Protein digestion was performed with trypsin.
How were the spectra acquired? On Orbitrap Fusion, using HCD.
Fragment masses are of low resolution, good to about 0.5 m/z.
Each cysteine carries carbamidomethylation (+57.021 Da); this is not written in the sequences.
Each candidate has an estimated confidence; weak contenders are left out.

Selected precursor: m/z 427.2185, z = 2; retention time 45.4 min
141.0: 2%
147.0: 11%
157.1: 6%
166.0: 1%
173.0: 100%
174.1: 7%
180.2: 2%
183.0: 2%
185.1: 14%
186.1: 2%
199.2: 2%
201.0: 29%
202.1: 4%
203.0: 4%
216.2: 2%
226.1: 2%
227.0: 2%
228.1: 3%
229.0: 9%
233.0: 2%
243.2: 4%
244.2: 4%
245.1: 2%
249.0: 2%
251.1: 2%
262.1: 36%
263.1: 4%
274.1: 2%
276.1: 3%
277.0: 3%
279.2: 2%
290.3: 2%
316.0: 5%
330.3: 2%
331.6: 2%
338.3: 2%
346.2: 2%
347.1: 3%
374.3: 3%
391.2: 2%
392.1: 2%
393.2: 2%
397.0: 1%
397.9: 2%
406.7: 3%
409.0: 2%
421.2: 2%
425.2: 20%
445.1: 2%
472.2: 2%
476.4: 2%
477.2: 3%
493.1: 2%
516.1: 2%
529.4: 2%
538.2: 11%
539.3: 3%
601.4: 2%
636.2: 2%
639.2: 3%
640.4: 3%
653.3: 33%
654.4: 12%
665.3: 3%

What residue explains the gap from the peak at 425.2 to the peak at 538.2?
Measured gap 113.0 versus residue mass 113.1: a match to leucine or isoleucine (L/I).

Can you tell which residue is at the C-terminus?
That is lysine (K).

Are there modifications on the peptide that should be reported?
No.

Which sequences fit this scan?
SLDLYDK, confident, 99%

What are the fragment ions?
* 147.0 = y1
* 262.1 = y2
* 425.2 = y3
* 538.2 = y4
* 653.3 = y5
* 201.0 = b2
* 316.0 = b3
* 173.0 = a2
* 539.3 = y4 13C
* 654.4 = y5 13C